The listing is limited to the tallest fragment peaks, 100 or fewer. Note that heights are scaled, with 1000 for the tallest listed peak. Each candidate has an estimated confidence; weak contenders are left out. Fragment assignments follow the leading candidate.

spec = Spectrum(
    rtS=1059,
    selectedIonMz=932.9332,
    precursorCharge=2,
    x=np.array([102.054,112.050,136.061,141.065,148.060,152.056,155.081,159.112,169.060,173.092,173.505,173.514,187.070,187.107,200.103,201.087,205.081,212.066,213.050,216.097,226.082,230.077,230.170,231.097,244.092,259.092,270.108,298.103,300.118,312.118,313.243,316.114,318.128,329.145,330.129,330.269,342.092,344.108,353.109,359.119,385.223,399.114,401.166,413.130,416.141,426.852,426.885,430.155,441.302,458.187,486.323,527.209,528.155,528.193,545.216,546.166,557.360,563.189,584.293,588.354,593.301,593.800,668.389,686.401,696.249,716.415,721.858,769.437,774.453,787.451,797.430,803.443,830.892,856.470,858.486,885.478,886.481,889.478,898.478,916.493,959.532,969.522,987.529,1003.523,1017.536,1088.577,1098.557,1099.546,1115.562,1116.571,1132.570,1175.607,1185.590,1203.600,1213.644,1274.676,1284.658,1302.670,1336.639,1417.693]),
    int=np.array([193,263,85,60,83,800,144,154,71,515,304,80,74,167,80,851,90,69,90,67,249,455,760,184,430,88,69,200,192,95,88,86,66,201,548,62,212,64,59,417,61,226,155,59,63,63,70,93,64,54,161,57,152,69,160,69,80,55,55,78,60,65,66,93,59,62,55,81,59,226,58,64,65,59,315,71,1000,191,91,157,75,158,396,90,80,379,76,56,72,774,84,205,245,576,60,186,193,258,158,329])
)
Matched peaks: y1 (148.060); y2 (205.081); y5 (563.189); y10 (1336.639); b2 (201.087); b3 (330.129); b4 (401.166); b6 (886.481); b7 (987.529); b8 (1116.571); b9 (1203.600); b10 (1302.670); b11 (1417.693); b13²⁺ (830.892); y2-H2O (187.070); y3-H2O (316.114); y4-H2O (430.155); y5-NH3 (546.166); b3-H2O (312.118); b7-H2O (969.522); b8-H2O (1098.557); b8-NH3 (1099.546); b9-H2O (1185.590); b9-H2O²⁺ (593.301); b10-H2O (1284.658); a2 (173.092); a6 (858.486); a7 (959.532); a8 (1088.577); a9 (1175.607); a10 (1274.676); internal TES-H2O (300.118); internal TES (318.128); internal EAQ (329.145); internal DNE (359.119); internal DNEG (416.141); internal EEAQ (458.187); internal AQK(+229.16) (557.360); internal K(+229.16)TE (588.354); internal EAQK(+229.16) (686.401); internal QK(+229.16)TE (716.415); E immonium (102.054); intact tag (230.170); b9-H2O²⁺ isotope (593.800)
What it could be:
* AEEAQK(+229.16)TESVDNEGE 0.99
Modifications: a TMT 6/10/11-plex tag on K6 | Formula: C72[13C]4H122N19[15N]O34 | Error: -1.0 ppm | Matched intensity: 59% | Backbone bonds with an ion: 12 of 14 | Protein: High mobility group nucleosome-binding domain-containing protein 3 (HMGN3, Q15651) | Protein's organism: Homo sapiens | Observed mass: 1863.852 Da

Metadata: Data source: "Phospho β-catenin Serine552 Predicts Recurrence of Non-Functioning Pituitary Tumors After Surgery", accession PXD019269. Organism(s): Homo sapiens. Recorded for this sample: material: pituitary tumour tissue; clinical group: non-functioning pituitary tumour; extract: TiO2 phosphopeptide enrichment; tmt channels: non-invasive/non-recurrent (126), invasive (127, 129), recurrent (130); fraction: bRPLC fraction 4. Enzyme: trypsin. The peptide ions were fragmented by HCD; the mass spectrometer was LTQ Orbitrap.